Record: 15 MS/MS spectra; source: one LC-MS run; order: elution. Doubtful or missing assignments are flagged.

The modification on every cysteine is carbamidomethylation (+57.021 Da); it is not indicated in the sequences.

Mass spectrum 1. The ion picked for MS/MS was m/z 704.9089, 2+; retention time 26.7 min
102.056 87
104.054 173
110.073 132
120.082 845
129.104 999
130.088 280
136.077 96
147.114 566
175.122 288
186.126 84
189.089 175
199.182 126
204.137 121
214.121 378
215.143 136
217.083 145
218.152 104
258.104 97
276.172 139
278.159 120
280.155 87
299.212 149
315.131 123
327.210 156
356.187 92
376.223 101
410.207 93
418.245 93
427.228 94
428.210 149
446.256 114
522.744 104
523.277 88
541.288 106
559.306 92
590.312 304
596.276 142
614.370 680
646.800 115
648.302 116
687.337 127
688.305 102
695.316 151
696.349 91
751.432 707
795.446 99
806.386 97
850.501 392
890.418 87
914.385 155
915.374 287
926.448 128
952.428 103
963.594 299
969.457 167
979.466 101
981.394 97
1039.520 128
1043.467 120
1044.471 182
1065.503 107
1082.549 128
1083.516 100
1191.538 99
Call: GSTSLLVHPVSGVR (90%)
Formula: C61H105N19O19
Bond coverage: 6 of 13
Species: Homo sapiens
Peak annotations:
mz,ion
175.122,y1
418.245,y4
614.370,y6
751.432,y7
376.223,y7++
850.501,y8
963.594,y9
795.446,b8
315.131,b4-H2O
110.073,imm H

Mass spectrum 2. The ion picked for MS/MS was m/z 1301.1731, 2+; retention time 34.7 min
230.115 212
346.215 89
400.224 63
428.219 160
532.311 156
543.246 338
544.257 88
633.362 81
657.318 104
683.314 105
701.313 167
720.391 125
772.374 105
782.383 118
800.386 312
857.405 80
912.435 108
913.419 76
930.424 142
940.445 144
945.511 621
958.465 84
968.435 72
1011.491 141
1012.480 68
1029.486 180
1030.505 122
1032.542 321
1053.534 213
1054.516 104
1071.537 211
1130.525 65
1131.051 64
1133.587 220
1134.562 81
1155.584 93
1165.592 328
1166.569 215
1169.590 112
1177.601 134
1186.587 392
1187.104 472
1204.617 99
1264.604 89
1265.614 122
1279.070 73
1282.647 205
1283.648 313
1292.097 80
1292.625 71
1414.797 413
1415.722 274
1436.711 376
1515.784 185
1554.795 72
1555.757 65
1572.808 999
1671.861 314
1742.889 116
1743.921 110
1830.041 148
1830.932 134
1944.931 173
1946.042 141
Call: TQPSSGVDSAVGTLPATSPQSTSVQAK (90%)
Formula: C108H181N31O43
Bond coverage: 12 of 26
Species: Homo sapiens
Peak annotations:
mz,ion
532.311,y5
633.362,y6
720.391,y7
945.511,y9
1032.542,y10
1133.587,y11
1204.617,y12
1515.784,y15
1572.808,y16
1671.861,y17
1186.587,y25++
230.115,b2
657.318,b7
930.424,b10
1029.486,b11
1283.648,y13-H2O
1554.795,y16-H2O
1177.601,y25-H2O++
1011.491,b11-H2O
1282.647,b14-H2O
1292.625,parent-NH3++
428.219,PSSGV internal
543.246,PSSGVD internal

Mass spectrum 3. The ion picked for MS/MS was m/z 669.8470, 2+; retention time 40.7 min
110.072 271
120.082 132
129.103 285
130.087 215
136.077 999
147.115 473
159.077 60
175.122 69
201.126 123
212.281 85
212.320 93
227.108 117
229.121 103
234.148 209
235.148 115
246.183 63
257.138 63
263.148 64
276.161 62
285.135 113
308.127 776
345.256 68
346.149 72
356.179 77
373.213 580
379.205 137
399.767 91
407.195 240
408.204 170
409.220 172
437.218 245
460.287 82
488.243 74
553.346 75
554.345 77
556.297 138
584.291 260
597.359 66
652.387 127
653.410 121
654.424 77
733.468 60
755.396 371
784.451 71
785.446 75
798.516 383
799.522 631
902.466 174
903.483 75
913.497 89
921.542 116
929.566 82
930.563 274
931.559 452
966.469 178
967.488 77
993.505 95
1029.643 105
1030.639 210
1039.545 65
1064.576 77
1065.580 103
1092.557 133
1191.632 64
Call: DLAHFPAVDPEK (99%)
Formula: C61H91N15O19
Bond coverage: 8 of 11
Species: Homo sapiens
Peak annotations:
mz,ion
147.115,y1
276.161,y2
373.213,y3
488.243,y4
755.396,y7
902.466,y8
1039.545,y9
229.121,b2
437.218,b4
584.291,b5
966.469,b9
129.103,y1-H2O
130.087,y1-NH3
356.179,y3-NH3
1092.557,y10-H2O
201.126,a2
556.297,a5
110.072,imm H
120.082,imm F

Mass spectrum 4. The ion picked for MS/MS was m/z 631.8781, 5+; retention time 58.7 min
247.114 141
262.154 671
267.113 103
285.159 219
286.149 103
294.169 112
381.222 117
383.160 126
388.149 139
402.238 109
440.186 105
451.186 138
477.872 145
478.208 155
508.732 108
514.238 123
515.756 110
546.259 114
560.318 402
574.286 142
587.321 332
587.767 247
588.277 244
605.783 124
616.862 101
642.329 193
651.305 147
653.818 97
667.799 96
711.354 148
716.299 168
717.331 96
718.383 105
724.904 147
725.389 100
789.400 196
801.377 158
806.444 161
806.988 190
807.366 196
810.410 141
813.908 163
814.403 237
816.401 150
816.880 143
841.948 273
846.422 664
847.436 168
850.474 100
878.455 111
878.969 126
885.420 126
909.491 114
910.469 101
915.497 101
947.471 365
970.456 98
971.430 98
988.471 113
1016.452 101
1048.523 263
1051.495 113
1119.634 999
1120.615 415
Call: DSGQYWPSIYHTMASPCSAMAYHHDSR (90%)
Formula: C136H191N39O43S3
Bond coverage: 9 of 26
Species: Homo sapiens
Peak annotations:
mz,ion
262.154,y2
514.238,y4
651.305,y5
885.420,y7
1016.452,y8
508.732,y8++
587.767,y10++
716.299,y12++
477.872,y12+++
388.149,b4
667.799,b11++
478.208,y12+++ M+1

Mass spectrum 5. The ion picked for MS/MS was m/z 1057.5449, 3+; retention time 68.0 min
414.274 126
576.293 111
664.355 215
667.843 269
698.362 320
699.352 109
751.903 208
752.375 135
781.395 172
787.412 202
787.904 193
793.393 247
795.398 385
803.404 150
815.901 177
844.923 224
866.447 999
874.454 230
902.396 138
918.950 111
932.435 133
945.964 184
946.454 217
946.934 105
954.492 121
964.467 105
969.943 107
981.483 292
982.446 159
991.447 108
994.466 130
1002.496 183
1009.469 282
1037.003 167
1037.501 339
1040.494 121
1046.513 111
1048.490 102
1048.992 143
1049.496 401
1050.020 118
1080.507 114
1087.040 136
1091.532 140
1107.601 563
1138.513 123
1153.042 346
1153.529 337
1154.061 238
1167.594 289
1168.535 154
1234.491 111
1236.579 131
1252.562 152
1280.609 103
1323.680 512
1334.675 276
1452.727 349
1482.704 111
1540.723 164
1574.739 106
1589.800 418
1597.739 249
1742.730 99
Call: RLEWLQQHGGEPAAGPYLSVDPAPPAEER (90%)
Formula: C141H212N40O44
Bond coverage: 8 of 28
Species: Homo sapiens
Peak annotations:
mz,ion
866.447,y8
981.483,y9
918.950,y18++
1040.494,y21++
1334.675,b11
667.843,b11++
787.412,b14++
815.901,b15++
945.964,b17++
1002.496,b18++
1037.003,b19-H2O++
1037.501,b19-NH3++
1087.040,b20-NH3++

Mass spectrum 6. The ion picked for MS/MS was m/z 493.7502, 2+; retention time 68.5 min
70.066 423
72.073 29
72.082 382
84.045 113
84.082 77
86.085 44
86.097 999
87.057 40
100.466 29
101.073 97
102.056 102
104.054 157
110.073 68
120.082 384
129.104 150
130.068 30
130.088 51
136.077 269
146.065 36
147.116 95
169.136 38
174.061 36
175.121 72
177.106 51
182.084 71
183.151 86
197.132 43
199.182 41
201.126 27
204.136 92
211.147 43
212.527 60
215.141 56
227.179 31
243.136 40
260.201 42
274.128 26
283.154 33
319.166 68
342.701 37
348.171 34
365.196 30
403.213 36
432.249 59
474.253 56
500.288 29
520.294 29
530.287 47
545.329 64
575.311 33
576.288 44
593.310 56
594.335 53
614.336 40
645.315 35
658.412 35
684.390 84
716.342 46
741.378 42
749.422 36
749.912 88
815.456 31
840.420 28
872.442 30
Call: (ac)-MEPLAPMR (95%)
Formula: C42H71N11O12S2
Bond coverage: 5 of 7
Species: Homo sapiens
Peak annotations:
mz,ion
175.121,y1
403.213,y3
474.253,y4
684.390,y6
342.701,y6++
174.061,b1
146.065,a1
70.066,imm P
84.045,imm E-H2O
86.097,imm L/I
102.056,imm E
104.054,imm M

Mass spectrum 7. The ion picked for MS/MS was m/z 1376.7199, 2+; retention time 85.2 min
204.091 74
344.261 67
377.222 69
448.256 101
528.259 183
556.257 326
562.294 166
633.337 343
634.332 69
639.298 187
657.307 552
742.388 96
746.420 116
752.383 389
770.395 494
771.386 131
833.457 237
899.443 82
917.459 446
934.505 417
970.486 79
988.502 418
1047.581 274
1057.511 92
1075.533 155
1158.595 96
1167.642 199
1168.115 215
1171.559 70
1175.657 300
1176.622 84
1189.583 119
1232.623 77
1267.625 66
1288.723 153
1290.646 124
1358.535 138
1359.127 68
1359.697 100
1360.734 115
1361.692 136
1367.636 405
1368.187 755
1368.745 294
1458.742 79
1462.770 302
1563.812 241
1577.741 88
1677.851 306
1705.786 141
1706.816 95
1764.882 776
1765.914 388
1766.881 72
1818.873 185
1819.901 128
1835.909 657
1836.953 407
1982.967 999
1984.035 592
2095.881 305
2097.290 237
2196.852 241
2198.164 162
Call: FAAEHTIFASNTSSLQITSIANATTR (99%)
Formula: C119H190N34O41
Bond coverage: 19 of 25
Species: Homo sapiens
Peak annotations:
mz,ion
377.222,y3
448.256,y4
562.294,y5
633.337,y6
746.420,y7
833.457,y8
934.505,y9
1047.581,y10
1175.657,y11
1288.723,y12
1462.770,y14
1563.812,y15
1677.851,y16
1764.882,y17
1267.625,y24++
556.257,b5
657.307,b6
770.395,b7
917.459,b8
988.502,b9
1075.533,b10
1189.583,b11
1290.646,b12
1577.741,b15
1705.786,b16
1818.873,b17
1158.595,y11-NH3
639.298,b6-H2O
752.383,b7-H2O
899.443,b8-H2O
970.486,b9-H2O
1057.511,b10-H2O
1171.559,b11-H2O
528.259,a5
1368.187,parent-NH3++

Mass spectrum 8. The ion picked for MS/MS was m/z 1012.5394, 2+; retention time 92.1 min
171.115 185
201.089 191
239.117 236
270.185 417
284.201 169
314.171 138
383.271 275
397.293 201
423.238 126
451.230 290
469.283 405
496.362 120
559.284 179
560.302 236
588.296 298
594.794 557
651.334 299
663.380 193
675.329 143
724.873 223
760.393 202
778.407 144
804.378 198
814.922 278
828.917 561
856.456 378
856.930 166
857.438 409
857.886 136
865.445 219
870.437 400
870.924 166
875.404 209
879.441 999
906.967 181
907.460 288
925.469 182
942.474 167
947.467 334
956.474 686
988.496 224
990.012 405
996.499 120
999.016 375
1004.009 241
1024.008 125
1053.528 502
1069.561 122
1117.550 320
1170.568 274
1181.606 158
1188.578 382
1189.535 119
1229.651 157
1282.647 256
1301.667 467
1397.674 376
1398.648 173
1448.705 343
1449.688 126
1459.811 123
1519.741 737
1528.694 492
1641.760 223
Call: VAVLLMDTQGAFDSQSTIK (99%)
Formula: C88H146N22O30S
Bond coverage: 13 of 18
Species: Homo sapiens
Peak annotations:
mz,ion
663.380,y6
778.407,y7
925.469,y8
996.499,y9
1053.528,y10
1181.606,y11
1282.647,y12
1397.674,y13
1528.694,y14
1641.760,y15
171.115,b2
270.185,b3
383.271,b4
496.362,b5
1448.705,b14
760.393,y7-H2O
907.460,y8-H2O
1229.651,b12-NH3
1004.009,parent-NH3++
284.201,AVL internal

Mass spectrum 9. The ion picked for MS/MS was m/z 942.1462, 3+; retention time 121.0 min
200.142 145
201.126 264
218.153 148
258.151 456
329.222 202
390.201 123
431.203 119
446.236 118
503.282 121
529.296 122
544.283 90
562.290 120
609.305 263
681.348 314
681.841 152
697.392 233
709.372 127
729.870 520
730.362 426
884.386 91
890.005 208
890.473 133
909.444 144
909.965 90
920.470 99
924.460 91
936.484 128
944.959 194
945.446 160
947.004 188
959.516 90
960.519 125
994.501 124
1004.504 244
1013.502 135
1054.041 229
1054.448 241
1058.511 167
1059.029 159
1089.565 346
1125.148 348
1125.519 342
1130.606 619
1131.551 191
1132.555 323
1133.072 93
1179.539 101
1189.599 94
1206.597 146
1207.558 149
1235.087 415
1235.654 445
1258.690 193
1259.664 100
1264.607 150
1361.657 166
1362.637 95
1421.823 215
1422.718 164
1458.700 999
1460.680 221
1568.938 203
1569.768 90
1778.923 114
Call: AFTELFQVACAKPPPLGLCDYPSSR (90%)
Formula: C127H194N32O37S2
Bond coverage: 11 of 24
Species: Homo sapiens
Peak annotations:
mz,ion
446.236,y4
609.305,y5
1054.448,y9
1264.607,y11
1361.657,y12
1458.700,y13
729.870,y13++
909.444,y16++
944.959,y17++
994.501,y18++
1058.511,y19++
562.290,b5
936.484,b8
1569.768,y14-NH3
544.283,b5-H2O
390.201,ELF internal

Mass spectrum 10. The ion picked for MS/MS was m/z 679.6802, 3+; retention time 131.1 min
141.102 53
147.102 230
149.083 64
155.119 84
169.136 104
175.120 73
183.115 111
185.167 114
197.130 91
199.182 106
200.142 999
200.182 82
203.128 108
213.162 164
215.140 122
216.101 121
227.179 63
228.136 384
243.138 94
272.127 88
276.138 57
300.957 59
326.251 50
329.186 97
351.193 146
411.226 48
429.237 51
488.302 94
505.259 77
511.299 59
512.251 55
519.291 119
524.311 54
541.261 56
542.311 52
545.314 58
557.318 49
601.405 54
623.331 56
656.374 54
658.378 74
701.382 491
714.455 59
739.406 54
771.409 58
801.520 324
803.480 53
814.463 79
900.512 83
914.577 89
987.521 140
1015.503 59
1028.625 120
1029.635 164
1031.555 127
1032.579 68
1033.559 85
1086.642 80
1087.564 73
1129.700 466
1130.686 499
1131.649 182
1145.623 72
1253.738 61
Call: EIMVGSMFQAEIPVGICR (90%)
Formula: C88H145N23O26S3
Bond coverage: 5 of 17
Species: Homo sapiens
Peak annotations:
mz,ion
175.120,y1
505.259,y4
701.382,y6
351.193,y6++
814.463,y7
243.138,b2
512.251,b5-H2O
215.140,a2

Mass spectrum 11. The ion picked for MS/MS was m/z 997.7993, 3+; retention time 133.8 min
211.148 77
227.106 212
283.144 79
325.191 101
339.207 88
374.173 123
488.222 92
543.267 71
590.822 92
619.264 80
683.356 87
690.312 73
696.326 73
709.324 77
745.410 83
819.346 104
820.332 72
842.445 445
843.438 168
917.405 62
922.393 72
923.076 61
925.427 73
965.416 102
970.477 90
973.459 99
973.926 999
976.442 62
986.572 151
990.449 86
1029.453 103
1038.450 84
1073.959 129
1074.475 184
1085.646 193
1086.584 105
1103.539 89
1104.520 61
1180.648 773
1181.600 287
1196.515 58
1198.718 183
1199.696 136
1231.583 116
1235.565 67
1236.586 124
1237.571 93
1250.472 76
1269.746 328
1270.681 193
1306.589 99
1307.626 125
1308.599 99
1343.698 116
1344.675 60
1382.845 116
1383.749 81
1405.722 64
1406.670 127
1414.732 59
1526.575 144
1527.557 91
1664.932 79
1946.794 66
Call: LLPEFNMAEPPLIFECNHACSCWR (90%)
Formula: C132H195N35O37S4
Bond coverage: 8 of 23
Species: Homo sapiens
Peak annotations:
mz,ion
1250.472,y9
1526.575,y11
820.332,y12++
973.926,y15++
1038.450,y16++
1073.959,y17++
1196.515,y19++
922.393,y22+++
965.416,y15-NH3++
1029.453,y16-H2O++
1103.539,b19-H2O++
374.173,PEF internal

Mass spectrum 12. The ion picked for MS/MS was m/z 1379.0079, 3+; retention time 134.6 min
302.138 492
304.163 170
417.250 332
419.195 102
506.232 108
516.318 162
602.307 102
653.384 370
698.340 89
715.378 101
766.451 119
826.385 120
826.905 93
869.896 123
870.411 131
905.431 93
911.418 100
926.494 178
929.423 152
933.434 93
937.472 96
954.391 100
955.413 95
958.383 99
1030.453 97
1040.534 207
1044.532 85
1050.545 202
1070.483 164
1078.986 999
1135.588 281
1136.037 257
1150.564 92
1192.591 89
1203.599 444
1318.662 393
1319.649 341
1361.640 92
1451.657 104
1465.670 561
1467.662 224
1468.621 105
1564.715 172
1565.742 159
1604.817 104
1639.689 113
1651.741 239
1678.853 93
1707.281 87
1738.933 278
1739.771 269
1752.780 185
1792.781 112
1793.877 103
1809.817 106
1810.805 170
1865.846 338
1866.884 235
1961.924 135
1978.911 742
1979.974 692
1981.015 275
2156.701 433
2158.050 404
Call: SVDLGEDNVTEQTNHIIIPSYASWFDYNCIHVIER (99%)
Formula: C183H272N48O60S
Bond coverage: 19 of 34
Species: Homo sapiens
Peak annotations:
mz,ion
304.163,y2
417.250,y3
516.318,y4
653.384,y5
766.451,y6
926.494,y7
1040.534,y8
1203.599,y9
602.307,y9++
1465.670,y11
1651.741,y12
826.385,y12++
869.896,y13++
1809.817,y14
905.431,y14++
1078.986,y17++
302.138,b3
929.423,b9
1030.453,b10
1639.689,b15
1752.780,b16
933.434,b17++
1792.781,y14-NH3
1070.483,y17-NH3++
911.418,b9-H2O
1961.924,b18-NH3
419.195,PSYA internal
1810.805,y14 M+1

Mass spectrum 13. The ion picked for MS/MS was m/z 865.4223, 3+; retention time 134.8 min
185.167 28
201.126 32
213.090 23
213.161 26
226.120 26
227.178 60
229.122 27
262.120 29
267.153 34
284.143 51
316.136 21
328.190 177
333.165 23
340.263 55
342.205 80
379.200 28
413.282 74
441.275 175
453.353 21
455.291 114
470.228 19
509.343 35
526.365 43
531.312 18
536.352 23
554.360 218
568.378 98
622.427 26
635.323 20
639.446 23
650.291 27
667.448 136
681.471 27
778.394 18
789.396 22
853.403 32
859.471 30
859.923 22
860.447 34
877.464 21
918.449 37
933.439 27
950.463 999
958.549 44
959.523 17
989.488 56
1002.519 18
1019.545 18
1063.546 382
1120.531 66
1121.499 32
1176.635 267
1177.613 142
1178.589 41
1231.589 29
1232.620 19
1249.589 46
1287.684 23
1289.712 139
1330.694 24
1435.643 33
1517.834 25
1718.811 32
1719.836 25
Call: VSGYPWWPCMVSADPLLHSYTK (60%) or none of these (40%)
Peak annotations:
mz,ion
635.323,y5
958.549,y8
1330.694,y12
1718.811,y15
859.923,y15++
226.120,b3-H2O

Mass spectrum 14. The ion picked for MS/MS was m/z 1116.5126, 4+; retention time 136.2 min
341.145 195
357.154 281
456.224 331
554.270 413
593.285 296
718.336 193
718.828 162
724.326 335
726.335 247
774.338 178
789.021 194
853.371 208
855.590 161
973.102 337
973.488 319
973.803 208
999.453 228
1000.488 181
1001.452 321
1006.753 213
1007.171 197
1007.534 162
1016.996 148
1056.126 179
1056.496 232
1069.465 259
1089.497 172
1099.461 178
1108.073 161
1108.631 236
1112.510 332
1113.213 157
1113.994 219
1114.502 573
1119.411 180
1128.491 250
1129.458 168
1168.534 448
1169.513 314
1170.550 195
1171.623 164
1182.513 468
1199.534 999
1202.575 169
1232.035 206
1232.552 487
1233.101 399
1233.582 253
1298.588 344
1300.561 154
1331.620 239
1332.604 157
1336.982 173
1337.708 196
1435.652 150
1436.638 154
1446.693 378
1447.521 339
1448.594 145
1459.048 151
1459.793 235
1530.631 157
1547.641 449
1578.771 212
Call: NQNVHMESEVYDTPENIVHGSGSQLFDHVAECLGDFMEK (90%)
Formula: C190H284N52O67S3
Bond coverage: 16 of 38
Species: Homo sapiens
Peak annotations:
mz,ion
554.270,y4
999.453,y8
1128.491,y9
1199.534,y10
1298.588,y11
1435.652,y12
718.336,y12++
1113.994,y20++
1182.513,y21++
357.154,b3
456.224,b4
593.285,b5
724.326,b6
853.371,b7
1069.465,b9
1168.534,b10
1547.641,b13
774.338,b13++
1112.510,b30+++
1530.631,b13-NH3
1114.502,y20++ M+1

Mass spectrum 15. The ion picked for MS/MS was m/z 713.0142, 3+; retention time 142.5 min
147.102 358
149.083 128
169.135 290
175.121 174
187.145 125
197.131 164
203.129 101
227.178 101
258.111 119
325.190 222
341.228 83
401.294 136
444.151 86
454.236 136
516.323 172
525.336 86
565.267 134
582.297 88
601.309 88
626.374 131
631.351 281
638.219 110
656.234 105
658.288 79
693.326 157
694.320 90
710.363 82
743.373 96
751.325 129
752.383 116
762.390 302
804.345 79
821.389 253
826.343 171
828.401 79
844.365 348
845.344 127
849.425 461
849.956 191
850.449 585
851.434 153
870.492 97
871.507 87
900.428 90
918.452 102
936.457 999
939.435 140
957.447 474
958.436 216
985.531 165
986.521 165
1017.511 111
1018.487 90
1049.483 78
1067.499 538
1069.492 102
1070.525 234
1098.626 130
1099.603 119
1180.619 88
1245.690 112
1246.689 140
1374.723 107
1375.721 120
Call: EPGCETIGLLMSSMDDLIR (99%)
Formula: C88H149N23O32S3
Bond coverage: 10 of 18
Species: Homo sapiens
Peak annotations:
mz,ion
175.121,y1
401.294,y3
516.323,y4
631.351,y5
762.390,y6
849.425,y7
936.457,y8
1067.499,y9
844.365,b8
957.447,b9
1070.525,b10
918.452,y8-H2O
1049.483,y9-H2O
656.234,b6-H2O
826.343,b8-H2O
939.435,b9-H2O
227.178,LL internal

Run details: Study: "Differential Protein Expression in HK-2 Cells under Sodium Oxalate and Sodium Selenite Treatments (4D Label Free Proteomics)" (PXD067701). The sample under study is from Homo sapiens. The sample: strain: HK-2; material: cells. Cleaved with trypsin. Spectra were recorded on Q Exactive using HCD fragmentation.